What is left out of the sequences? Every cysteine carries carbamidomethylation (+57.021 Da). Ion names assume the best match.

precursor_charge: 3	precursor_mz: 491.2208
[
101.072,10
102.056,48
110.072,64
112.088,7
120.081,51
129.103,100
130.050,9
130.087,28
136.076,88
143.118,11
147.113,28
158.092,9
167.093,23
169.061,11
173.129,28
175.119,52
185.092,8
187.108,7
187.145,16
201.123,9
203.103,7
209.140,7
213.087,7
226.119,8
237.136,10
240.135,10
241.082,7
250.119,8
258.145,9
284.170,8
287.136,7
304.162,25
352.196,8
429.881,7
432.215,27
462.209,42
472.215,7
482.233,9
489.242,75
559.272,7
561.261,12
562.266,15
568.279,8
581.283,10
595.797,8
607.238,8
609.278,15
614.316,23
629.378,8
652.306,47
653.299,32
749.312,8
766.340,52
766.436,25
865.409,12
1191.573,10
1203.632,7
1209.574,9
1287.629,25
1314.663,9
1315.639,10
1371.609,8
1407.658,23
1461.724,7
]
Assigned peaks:
136.08 → immonium Y
489.24 → y(4)
175.12 → y(1)
766.34 → y(6)
102.06 → immonium E
652.31 → y(5)
432.22 → y(3)
304.16 → y(2)
865.41 → y(7)
101.07 → immonium Q
1191.57 → y(10)-H2O
158.09 → y(1)-NH3
1209.57 → y(10)
749.31 → y(6)-NH3
607.24 → b(5)
472.22 → y(4)-NH3
287.14 → y(2)-NH3
112.09 → immonium R-NH3
Proposed sequence: M(+15.99)DDKTVNYGQER - almost certain, 99%
Modifications: oxidation on M1
Share of listed intensity explained: 39%
Cleavages seen: 8 of 11
Observed mass: 1470.641 Da
Residues the ladder does not order: M1-D2, D3-T5

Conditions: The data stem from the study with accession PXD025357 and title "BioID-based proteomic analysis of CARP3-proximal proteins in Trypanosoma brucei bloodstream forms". Material from Trypanosoma brucei was analysed. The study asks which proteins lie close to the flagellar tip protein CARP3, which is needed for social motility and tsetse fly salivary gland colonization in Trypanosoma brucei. Recorded for this sample: material: cells; time: bloodstream form. Cleavage enzyme: trypsin. The data come from Q Exactive. Where isotope peaks gave a fragment's charge, it was converted to its singly charged m/z.